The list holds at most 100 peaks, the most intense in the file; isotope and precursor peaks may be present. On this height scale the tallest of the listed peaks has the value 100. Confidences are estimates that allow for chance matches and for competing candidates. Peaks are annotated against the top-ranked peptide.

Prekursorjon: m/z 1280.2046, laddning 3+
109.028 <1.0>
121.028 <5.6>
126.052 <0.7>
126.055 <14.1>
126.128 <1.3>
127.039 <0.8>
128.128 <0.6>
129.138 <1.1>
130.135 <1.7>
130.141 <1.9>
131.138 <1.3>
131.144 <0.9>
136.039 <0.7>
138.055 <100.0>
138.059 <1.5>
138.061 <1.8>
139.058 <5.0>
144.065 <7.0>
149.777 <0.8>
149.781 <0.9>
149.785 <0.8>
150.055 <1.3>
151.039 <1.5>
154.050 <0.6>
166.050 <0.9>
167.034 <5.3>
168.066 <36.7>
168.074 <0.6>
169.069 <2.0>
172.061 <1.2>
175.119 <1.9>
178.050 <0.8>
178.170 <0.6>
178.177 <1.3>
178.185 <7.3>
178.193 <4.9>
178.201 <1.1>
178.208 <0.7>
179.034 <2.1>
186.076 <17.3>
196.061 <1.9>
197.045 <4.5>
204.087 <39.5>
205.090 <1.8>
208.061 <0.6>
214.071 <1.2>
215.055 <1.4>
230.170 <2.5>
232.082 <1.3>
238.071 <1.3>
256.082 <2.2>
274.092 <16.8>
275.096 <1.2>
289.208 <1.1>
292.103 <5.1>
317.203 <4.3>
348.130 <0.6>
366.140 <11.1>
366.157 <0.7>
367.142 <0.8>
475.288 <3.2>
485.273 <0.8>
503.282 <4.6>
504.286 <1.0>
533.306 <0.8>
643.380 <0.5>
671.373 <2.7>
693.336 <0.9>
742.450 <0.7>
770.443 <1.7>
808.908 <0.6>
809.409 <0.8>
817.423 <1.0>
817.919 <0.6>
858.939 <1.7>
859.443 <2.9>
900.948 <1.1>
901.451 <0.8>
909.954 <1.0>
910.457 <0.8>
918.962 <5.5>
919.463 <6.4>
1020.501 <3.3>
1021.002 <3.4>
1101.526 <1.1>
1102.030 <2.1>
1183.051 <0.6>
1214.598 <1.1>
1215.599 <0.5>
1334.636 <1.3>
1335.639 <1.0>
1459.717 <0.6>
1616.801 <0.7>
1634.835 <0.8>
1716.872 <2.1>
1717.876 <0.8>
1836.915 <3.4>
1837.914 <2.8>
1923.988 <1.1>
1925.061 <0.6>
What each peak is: 175.12 is y1 +R | 317.20 is b1 +[TMT6plex]-S | 503.28 is b2 +W | 671.37 is b4 +PA | 770.44 is b5 +V | 289.21 is a1 | 475.29 is a2 | 643.38 is a4 | 742.45 is a5 | 138.06 is HexNAc fragment oxonium | 144.07 is HexNAc fragment oxonium | 168.07 is HexNAc-2H2O oxonium | 186.08 is HexNAc-H2O oxonium | 204.09 is HexNAc oxonium | 274.09 is NeuAc-H2O oxonium | 292.10 is NeuAc oxonium | 366.14 is HexHexNAc oxonium | 918.96 is Y1(2+) | 1020.50 is Y2(2+) | 1836.92 is Y1 | 230.17 is whole tag | 126.13 is tag reporter | 128.13 is tag reporter | 129.14 is tag reporter | 130.14 is tag reporter | 130.14 is tag reporter | 131.14 is tag reporter | 131.14 is tag reporter | 139.06 is HexNAc fragment oxonium iso1 | 169.07 is HexNAc-2H2O oxonium iso1 | 205.09 is HexNAc oxonium iso1 | 275.10 is NeuAc-H2O oxonium iso1 | 367.14 is HexHexNAc oxonium iso1 | 504.29 is b2 iso1 | 919.46 is Y1(2+) iso1 | 1021.00 is Y2(2+) iso1 | 1837.91 is Y1 iso1
Call: [TMT6plex]-SWPAVGN[Glycan:HexNAc4Hex5NeuAc2]C[Carbamidomethyl]SSALR (prob. 0.90)
Mods: a TMT 6/10/11-plex tag on the N-terminus, an N-glycan of composition HexNAc4Hex5NeuAc2 on N7 and carbamidomethylation on C8
Elemental formula: C151[13C]4H249N26[15N]O82S
Calculated mass: 3837.5970 Da
Error: -1.3 ppm
Intensity explained: 75%
Bonds covered: 5 of 12
Protein: Hemopexin (HPX, P02790)
Protein positions: 181-193
Taxon: Homo sapiens
Precursor neutral mass: 3837.592 Da
Residues the ladder does not order: P3-A4, G6-L12

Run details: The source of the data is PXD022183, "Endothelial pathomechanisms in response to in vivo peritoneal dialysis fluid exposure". Sample origin: Homo sapiens. For digestion, trypsin was used. Spectra from Q Exactive, fragmentation method HCD.